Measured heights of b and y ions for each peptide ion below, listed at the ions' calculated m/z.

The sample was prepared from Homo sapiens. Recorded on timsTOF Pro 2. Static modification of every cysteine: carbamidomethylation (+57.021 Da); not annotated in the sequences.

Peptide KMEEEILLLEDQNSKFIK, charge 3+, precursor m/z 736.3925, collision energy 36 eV
[760.355 999] <b(6)>
[260.197 781] <y(2)>
[724.411 714] <y(12)²⁺>
[1108.563 688] <y(9)>
[873.439 672] <b(7)>
[736.371 613] <b(12)²⁺>
[437.223 562] <b(7)²⁺>
[979.521 546] <y(8)>
[490.264 520] <y(8)²⁺>
[736.435 520] <y(6)>
[1221.647 495] <y(10)>
[1040.038 445] <y(17)²⁺>
[389.185 437] <b(3)>
[986.523 403] <b(8)>
[864.494 386] <y(7)>
[380.681 353] <b(6)²⁺>
[554.785 353] <y(9)²⁺>
[550.307 344] <b(9)²⁺>
[974.517 344] <y(16)²⁺>
[432.751 336] <y(7)²⁺>
[667.869 311] <y(11)²⁺>
[622.392 302] <y(5)>
[407.265 285] <y(3)>
[1334.731 235] <y(11)>
[647.271 210] <b(5)>
[672.342 210] <b(11)²⁺>
[1228.649 210] <b(10)>
[1689.942 201] <y(14)>
[493.765 193] <b(8)²⁺>
[535.360 193] <y(4)>
[1031.032 168] <b(17)²⁺>
[1099.607 168] <b(9)>
[1447.816 168] <y(12)>
[518.228 101] <b(4)>
[1343.676 92] <b(11)>
[611.327 84] <y(10)²⁺>

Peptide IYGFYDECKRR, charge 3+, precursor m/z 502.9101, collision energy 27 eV
[615.788 999] <y(9)²⁺>
[697.320 231] <y(10)²⁺>
[513.743 146] <y(7)²⁺>
[230.161 141] <y(3)²⁺>
[374.698 114] <y(5)²⁺>
[310.176 97] <y(4)²⁺>
[587.277 94] <y(8)²⁺>
[277.155 91] <b(2)>
[619.346 79] <y(4)>
[432.211 41] <y(6)²⁺>
[1026.479 32] <y(7)>

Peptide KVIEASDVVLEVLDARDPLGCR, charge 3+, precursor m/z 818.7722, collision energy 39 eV
[602.308 999] <y(5)>
[1114.073 624] <y(20)²⁺>
[472.740 608] <y(8)²⁺>
[757.393 513] <y(13)²⁺>
[927.004 507] <b(17)²⁺>
[993.010 380] <y(18)²⁺>
[471.269 365] <b(9)²⁺>
[1054.614 344] <b(10)>
[341.255 301] <b(3)>
[1057.531 259] <y(19)²⁺>
[636.330 243] <y(11)²⁺>
[791.440 227] <b(15)²⁺>
[806.927 217] <y(14)²⁺>
[856.462 211] <y(15)²⁺>
[717.335 190] <y(6)>
[957.491 185] <y(17)²⁺>
[743.393 153] <b(7)>
[530.254 143] <y(9)²⁺>
[944.473 143] <y(8)>
[1140.599 143] <b(21)²⁺>
[541.334 132] <b(5)>
[941.530 132] <b(9)>
[975.531 122] <b(18)²⁺>
[1183.657 122] <b(11)>
[913.975 116] <y(16)²⁺>
[698.408 111] <b(13)²⁺>
[641.866 106] <b(12)²⁺>
[1032.073 63] <b(19)²⁺>
[470.297 58] <b(4)>
[628.366 58] <b(6)>
[1163.607 58] <y(21)²⁺>
[1059.500 53] <y(9)>
[1510.836 53] <b(14)>

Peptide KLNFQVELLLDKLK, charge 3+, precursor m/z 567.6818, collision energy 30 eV
[503.319 999] <y(4)>
[631.356 764] <b(5)>
[1070.682 740] <y(9)>
[616.403 635] <y(5)>
[729.487 423] <y(6)>
[730.425 400] <b(6)>
[388.292 294] <y(3)>

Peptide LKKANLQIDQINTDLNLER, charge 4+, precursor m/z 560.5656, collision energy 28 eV
[690.404 999] <b(12)²⁺>
[531.289 815] <y(4)>
[242.186 793] <b(2)>
[304.162 760] <y(2)>
[576.840 586] <b(10)²⁺>
[644.373 554] <y(5)>
[1152.674 510] <b(10)>
[417.246 413] <y(3)>
[759.400 326] <y(6)>
[633.382 304] <b(11)²⁺>
[909.588 304] <b(8)>
[974.490 282] <y(8)>
[512.811 261] <b(9)²⁺>
[860.447 141] <y(7)>
[796.504 130] <b(7)>
[668.445 119] <b(6)>
[1024.615 119] <b(9)>

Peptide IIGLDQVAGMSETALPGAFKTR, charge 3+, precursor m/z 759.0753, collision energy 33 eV
[818.430 999] <y(16)²⁺>
[388.724 987] <y(7)²⁺>
[776.441 873] <y(7)>
[445.266 804] <y(8)²⁺>
[397.281 792] <b(4)>
[996.515 620] <y(19)²⁺>
[1025.025 574] <y(20)²⁺>
[276.167 402] <y(2)>
[768.896 402] <y(15)²⁺>
[739.435 379] <b(7)>
[867.493 356] <b(9)>
[284.197 310] <b(3)>
[512.308 299] <b(5)>
[679.389 276] <y(6)>
[889.525 264] <y(8)>
[882.459 253] <y(17)²⁺>
[1061.610 253] <y(10)>
[640.366 241] <b(6)>
[960.562 241] <y(9)>
[998.534 241] <b(10)>
[1214.609 241] <b(12)>
[810.472 126] <b(8)>
[939.973 126] <y(18)²⁺>
[639.346 115] <y(12)²⁺>
[733.377 115] <y(14)²⁺>

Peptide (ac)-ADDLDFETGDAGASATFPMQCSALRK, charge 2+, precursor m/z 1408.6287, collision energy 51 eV
[574.367 999] <y(5)>
[1090.550 971] <y(9)>
[572.220 805] <b(5)>
[1496.735 694] <y(13)>
[1192.464 555] <b(11)>
[734.398 278] <y(6)>
[1409.703 278] <y(12)>